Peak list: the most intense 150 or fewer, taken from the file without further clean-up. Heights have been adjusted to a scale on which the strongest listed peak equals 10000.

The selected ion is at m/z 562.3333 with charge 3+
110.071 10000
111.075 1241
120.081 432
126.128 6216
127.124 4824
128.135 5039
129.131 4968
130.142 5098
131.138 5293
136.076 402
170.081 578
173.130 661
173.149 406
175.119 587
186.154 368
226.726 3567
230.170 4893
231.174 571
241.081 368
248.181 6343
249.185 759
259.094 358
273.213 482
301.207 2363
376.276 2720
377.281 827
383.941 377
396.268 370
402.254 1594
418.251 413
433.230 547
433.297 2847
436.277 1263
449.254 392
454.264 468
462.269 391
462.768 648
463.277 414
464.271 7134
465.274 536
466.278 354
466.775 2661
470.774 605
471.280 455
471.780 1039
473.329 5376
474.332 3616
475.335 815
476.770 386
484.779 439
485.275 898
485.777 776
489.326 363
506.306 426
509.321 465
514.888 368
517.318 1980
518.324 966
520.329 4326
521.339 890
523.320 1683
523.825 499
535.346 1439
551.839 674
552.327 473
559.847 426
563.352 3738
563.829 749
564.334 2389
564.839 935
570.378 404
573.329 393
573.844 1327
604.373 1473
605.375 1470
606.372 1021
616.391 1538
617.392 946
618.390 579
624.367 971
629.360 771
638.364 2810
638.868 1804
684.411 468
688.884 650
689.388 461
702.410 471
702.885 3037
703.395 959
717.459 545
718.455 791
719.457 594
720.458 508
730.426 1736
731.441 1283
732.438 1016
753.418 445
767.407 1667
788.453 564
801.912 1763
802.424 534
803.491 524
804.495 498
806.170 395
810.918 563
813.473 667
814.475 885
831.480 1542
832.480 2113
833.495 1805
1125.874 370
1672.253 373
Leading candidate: [TMT6plex]-STVVNTHLMPK[TMT6plex], probability 0.90
Modified residues: a TMT 6/10/11-plex tag on the N-terminus and a TMT 6/10/11-plex tag on K11; Chemical formula: C69[13C]8H131N17[15N]2O20S; Precursor mass error: +2.0 ppm; Share of listed intensity explained: 46%; Bond coverage: 9 of 10; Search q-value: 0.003
Annotation: 110.071 -> immonium H | 126.128 -> reporter ion | 473.329 -> y2 | 131.138 -> reporter ion | 130.142 -> reporter ion | 128.135 -> reporter ion | 129.131 -> reporter ion | 230.170 -> intact tag | 127.124 -> reporter ion | 474.332 -> y2 M+1 | 376.276 -> y1 | 517.318 -> b3 | 730.426 -> b5 | 831.480 -> b6 | 616.391 -> b4 | 604.373 -> y3 | 731.441 -> b5 M+1 | 111.075 -> immonium H M+1 | 732.438 -> b5 M+2 | 518.324 -> b3 M+1 | 617.392 -> b4 M+1 | 377.281 -> y1 M+1 | 475.335 -> y2 M+2 | 813.473 -> b6-H2O | 618.390 -> b4 M+2 | 231.174 -> intact tag M+1 | 717.459 -> y4 | 803.491 -> a6 | 804.495 -> a6 M+1 | 484.779 -> b7²⁺ | 418.251 -> b2 | 489.326 -> a3

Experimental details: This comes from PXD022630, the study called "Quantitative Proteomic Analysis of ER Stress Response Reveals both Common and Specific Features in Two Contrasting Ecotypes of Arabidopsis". The origin of the sample is Arabidopsis thaliana. The sample: material: whole seedlings. Digestion was done with trypsin. Fragmentation: HCD; instrument: Q Exactive.